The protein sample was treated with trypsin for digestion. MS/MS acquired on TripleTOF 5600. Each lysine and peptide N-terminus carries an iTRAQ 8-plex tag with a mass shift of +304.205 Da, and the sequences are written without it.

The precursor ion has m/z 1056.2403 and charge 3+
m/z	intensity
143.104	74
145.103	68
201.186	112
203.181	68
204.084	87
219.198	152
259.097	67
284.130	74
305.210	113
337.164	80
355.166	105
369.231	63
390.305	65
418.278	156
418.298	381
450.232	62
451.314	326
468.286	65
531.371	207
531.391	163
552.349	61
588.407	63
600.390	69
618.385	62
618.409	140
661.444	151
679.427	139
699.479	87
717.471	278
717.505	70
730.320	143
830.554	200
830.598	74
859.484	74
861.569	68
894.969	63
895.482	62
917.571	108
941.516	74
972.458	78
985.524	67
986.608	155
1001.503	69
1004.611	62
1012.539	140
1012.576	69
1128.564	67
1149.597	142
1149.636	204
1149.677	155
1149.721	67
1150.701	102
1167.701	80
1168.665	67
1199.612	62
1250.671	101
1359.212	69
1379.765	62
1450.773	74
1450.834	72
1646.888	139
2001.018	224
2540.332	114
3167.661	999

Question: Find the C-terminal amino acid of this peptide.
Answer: Lysine, written K.

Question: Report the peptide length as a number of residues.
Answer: Peptide length = 24 residues.

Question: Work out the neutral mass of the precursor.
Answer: In daltons, 3165.699, from (m/z − 1.00728) × 3.

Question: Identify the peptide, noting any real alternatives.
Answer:
1. ILSVISSYPNAAPVTVTHAFDLDK | very strong, 99%

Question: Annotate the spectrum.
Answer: 418.298 is b1 | 451.314 is y1 | 717.471 is b4 | 531.371 is b2 | 1149.636 is y7 | 830.554 is b5 | 1149.677 is b8-H2O | 986.608 is b7-H2O | 618.409 is b3 | 1646.888 is y12 | 679.427 is y3 | 305.210 is intact tag | 1250.671 is y8 | 699.479 is b4-H2O | 1167.701 is b8 | 859.484 is y13++ | 941.516 is y5 | 1450.773 is y10 | 600.390 is b3-H2O | 1012.576 is y6 | 390.305 is a1 | 1004.611 is b7

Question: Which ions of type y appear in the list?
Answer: y1, y3, y5, y6, y7, y8, y10, y12 and y13.